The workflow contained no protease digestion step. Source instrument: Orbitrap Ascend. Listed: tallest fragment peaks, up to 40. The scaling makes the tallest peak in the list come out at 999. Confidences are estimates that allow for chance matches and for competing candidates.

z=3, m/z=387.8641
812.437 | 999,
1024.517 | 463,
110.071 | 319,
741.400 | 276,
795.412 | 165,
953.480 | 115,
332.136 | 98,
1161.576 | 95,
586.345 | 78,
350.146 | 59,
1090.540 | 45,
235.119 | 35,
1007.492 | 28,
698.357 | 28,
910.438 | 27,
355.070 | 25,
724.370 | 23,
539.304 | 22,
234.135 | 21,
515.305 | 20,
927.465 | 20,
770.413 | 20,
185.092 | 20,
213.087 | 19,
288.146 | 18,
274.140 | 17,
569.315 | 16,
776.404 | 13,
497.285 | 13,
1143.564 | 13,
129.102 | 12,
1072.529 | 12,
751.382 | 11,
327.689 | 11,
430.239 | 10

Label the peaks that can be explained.
y3 +PSA = 274.140 | y4 +R = 430.239 | y5 +R = 586.345 | y7 +PE = 812.437 | y8 +D = 927.465 | y9 +P = 1024.517 | b2 +HP = 235.119 | b3 +D = 350.146 | b9 = 1072.529 | y5-NH3 = 569.315 | y6-NH3 = 698.357 | y7-NH3 = 795.412 | y8-NH3 = 910.438 | y9-NH3 = 1007.492 | b3-H2O = 332.136 | p = 1161.576 | PS internal = 185.092 | PD internal = 213.087 | PERR internal = 539.304 | PDPERR internal = 751.382 | immonium H = 110.071

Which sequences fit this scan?
HPDPERRPSA
Match probability: 99%
Not ruled out: nothing close

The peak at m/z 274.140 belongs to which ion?
m/z 274.140 = y3; the last 3 residues (PSA), charge 1+.

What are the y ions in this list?
y3, y4, y5, y7, y8 and y9.